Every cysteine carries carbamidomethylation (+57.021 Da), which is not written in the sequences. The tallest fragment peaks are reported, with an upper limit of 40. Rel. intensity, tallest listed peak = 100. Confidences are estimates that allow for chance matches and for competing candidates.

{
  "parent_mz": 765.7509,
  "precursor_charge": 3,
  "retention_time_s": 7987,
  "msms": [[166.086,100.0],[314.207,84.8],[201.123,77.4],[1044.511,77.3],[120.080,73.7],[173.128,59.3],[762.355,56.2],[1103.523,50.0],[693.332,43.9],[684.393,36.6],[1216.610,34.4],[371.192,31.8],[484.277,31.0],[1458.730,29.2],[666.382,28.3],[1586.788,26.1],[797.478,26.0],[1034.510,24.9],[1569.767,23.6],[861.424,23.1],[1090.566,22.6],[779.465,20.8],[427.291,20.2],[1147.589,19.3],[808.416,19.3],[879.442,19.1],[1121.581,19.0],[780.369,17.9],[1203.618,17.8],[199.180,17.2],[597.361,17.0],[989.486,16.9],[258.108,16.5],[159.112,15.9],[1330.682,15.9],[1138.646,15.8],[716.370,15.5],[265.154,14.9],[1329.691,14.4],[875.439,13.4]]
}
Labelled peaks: 120.080 is immonium F; 166.086 is y1; 173.128 is a2; 201.123 is b2; 258.108 is QE internal; 265.154 is y2; 314.207 is b3; 371.192 is IQE internal; 427.291 is b4; 484.277 is LIQE internal; 666.382 is b6-H2O; 684.393 is b6; 716.370 is y7; 779.465 is b7-H2O; 797.478 is b7; 1044.511 is y10; 1138.646 is b10
Peptide matches:
1) TVLIQELINNIAQEHGGISVF, 99%
Monoisotopic mass: 2294.2270 Da
Error: +1.7 ppm
Intensity explained: 57%
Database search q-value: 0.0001
Taxon: Staphylococcus aureus
Observed mass: 2294.231 Da

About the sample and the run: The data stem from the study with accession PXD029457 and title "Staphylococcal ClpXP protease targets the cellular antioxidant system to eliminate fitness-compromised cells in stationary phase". Origin (species): Staphylococcus aureus. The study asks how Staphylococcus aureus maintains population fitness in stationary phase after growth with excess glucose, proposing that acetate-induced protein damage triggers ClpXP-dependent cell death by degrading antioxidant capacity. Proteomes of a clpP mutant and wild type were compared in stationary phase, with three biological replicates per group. Proteins were digested with trypsin. What were the spectra measured on? Orbitrap Fusion Lumos.